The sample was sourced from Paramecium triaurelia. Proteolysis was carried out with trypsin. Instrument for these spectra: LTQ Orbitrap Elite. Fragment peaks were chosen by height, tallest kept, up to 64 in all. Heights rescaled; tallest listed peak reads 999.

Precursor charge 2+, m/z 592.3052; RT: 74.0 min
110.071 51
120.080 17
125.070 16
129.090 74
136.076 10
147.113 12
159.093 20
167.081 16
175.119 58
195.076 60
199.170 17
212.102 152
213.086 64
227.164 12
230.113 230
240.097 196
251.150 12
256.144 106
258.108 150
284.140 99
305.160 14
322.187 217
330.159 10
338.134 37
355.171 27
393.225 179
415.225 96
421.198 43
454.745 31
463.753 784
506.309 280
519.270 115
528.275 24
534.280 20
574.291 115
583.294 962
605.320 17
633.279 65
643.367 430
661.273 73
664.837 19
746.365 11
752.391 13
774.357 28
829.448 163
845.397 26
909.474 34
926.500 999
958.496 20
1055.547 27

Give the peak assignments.
175.12 y1; 322.19 y2; 393.23 y3; 506.31 y4; 643.37 y5; 829.45 y6; 415.23 y6²⁺; 926.50 y7; 463.75 y7²⁺; 1055.55 y8; 528.28 y8²⁺; 258.11 b2; 305.16 y2-NH3; 909.47 y7-NH3; 519.27 y8-H2O²⁺; 240.10 b2-H2O; 338.13 b3-NH3; 661.27 b5-NH3; 774.36 b6-NH3; 845.40 b7-NH3; 230.11 a2; 583.29 parent-H2O²⁺; 251.15 internal-HL; 256.14 internal-PW-CO; 284.14 internal-PW; 421.20 internal-PWH; 534.28 internal-PWHL; 605.32 internal-PWHLA; 752.39 internal-PWHLAF; 110.07 immonium H; 120.08 immonium F; 159.09 immonium W

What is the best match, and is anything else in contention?
QEPWHLAFR
ID confidence: very strong

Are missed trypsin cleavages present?
No missed cleavages.